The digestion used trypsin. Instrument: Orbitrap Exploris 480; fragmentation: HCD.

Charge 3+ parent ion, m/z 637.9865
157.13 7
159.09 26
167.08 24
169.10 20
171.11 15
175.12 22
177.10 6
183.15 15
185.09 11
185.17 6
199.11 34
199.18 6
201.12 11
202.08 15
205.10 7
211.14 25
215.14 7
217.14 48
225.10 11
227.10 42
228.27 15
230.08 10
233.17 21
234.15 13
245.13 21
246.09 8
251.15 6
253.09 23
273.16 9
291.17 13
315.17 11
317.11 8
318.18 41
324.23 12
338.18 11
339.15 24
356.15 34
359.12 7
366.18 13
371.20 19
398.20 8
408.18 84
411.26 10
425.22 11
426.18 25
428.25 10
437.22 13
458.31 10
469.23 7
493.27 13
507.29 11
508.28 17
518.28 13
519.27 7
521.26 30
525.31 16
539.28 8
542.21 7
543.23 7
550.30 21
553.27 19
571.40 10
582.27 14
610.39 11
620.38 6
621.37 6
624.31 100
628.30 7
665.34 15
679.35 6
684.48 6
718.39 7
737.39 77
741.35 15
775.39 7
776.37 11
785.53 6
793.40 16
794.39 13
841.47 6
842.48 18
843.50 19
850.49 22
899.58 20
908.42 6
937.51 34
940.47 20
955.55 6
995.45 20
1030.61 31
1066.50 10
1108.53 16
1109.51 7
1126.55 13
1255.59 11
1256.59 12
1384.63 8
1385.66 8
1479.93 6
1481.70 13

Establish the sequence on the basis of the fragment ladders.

With m/z 637.9865 and charge 3+, the precursor has a neutral mass of 1910.938 Da.

y ions: C-terminus first, starting mass water plus a proton (19.018):
y2 234.15: +215.13 = possibly K + S
y3 371.20: +137.05 = H
y4 518.28: +147.08 = F
y5 665.34: +147.06 = F
y6 793.40: +128.06 = Q
y7 940.47: +147.07 = F
y8 1126.55: +186.08 = W
y9 1255.59: +129.04 = E
y10 1384.63: +129.04 = E
y11 1481.70: +97.07 = P
Between the last y ion and the whole peptide (MH+): 430.24 = a stretch of undetermined residues

Stepping through the b ions from the N-terminus, beginning from a proton (1.007):
b2 171.11: +170.10 = possibly A + V, or G + L/I
b3 318.18: +147.07 = F

Across the two ladders, b 318.18 to the complement of y 1481.70: 113.07 = L/I

Putting the steps together: <gap 170.10>FLPEEWFQFFH<gap 215.13>. This is not a full sequence. L = Leu or Ile.

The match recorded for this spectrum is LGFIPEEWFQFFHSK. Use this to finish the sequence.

LG accounts for the 170.10 gap (calc. 170.106).
SK accounts for the 215.13 gap (calc. 215.127).
Total: 1910.936 Da calculated, 1910.938 Da from the precursor.

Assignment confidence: high
Matched peaks: immonium W 159.09, b2+ 171.11, y3-H2O++ 177.10, y2+ 234.15, b3+ 318.18, y3+ 371.20, y4+ 518.28, y9++ 628.30, y5+ 665.34, y11++ 741.35, y6-H2O+ 775.39, y6-NH3+ 776.37, y6+ 793.40, y7+ 940.47, y8-H2O+ 1108.53, y8-NH3+ 1109.51, y8+ 1126.55, y9+ 1255.59, y9+ isotope 1256.59, y10+ 1384.63, y11+ 1481.70